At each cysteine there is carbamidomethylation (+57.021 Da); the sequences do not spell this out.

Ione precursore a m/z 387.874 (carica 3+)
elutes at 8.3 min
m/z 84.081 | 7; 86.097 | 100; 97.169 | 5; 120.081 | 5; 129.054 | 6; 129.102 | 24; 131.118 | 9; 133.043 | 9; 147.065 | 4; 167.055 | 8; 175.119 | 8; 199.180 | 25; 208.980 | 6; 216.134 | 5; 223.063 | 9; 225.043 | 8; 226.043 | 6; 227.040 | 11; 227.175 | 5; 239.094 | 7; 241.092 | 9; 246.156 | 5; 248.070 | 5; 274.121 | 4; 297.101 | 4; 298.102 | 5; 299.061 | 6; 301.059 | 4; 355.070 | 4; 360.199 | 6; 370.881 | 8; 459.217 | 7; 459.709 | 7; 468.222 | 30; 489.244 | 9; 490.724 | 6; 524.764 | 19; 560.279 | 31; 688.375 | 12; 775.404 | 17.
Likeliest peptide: ILCSKAENAR
Assignment confidence: near certain, 99%
Elemental formula: C47H84N16O16S; Calculated mass: 1160.5972 Da; Share of listed intensity explained: 66%; Measured neutral mass: 1160.600 Da; Order not shown by the fragments: none
Matched peaks:
175.12 → y(1)
246.16 → y(2)
360.20 → y(3)
489.24 → y(4)
560.28 → y(5)
688.38 → y(6)
775.40 → y(7)
468.22 → y(8)^2
524.76 → y(9)^2
227.18 → b(2)
459.22 → y(8)-18^2
459.71 → y(8)-17^2
199.18 → a(2)
216.13 → int. SK
248.07 → int. CS
274.12 → int. LC
84.08 → imm(K-17)
86.10 → imm(L/I)
133.04 → imm(C(cam))

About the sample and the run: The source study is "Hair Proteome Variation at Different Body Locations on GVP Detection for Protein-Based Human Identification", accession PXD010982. Origin (species): Homo sapiens. Sample conditions: material: hair. The digest was prepared with trypsin. Instrument and fragmentation method: Q Exactive, HCD.